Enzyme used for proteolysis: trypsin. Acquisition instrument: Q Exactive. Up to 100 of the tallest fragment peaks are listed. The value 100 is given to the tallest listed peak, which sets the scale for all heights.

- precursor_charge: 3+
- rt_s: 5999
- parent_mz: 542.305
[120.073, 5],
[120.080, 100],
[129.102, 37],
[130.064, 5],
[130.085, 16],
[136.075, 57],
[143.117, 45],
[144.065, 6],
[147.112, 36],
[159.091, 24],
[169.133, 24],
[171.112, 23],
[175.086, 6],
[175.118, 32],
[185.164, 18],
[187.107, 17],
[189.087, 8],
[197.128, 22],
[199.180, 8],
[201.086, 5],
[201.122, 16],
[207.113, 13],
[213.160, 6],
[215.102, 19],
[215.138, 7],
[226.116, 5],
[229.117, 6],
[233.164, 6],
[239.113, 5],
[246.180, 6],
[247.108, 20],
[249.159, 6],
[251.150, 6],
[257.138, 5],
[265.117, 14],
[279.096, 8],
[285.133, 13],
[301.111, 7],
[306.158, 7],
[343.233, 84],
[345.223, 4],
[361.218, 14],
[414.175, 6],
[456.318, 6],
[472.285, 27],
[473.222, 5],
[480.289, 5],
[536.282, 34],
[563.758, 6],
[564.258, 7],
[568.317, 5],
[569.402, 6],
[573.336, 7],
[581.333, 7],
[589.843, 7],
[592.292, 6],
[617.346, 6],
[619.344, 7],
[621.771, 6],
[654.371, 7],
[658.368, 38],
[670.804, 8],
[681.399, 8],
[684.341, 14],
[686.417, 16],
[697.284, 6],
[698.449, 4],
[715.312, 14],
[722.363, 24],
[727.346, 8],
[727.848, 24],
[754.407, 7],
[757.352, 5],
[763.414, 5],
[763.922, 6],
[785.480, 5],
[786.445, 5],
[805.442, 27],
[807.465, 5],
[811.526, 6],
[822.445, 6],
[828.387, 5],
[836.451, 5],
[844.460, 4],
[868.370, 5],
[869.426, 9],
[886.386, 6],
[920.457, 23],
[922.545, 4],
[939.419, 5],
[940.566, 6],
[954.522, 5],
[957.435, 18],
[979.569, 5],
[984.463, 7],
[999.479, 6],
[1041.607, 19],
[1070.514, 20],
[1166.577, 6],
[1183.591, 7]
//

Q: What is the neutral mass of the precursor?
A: Take the m/z, subtract 1.00728, multiply what remains by 3, and you get 1623.893 Da.

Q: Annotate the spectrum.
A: 120.08 Imm-F, 129.10 y1-H2O, 130.09 y1-NH3, 143.12 a2, 147.11 y1, 171.11 b2, 246.18 y2, 343.23 y3, 414.18 internal EFH, 456.32 y4, 473.22 internal TELE, 569.40 y5, 581.33 y10-NH3²⁺, 589.84 y10²⁺, 654.37 y11-H2O²⁺, 698.45 y6, 754.41 y13-H2O²⁺, 763.41 y13²⁺, 763.92 y13²⁺+i, 811.53 y7, 940.57 y8, 1041.61 y9

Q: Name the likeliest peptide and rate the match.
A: VAEFHTELELLPVK (99%)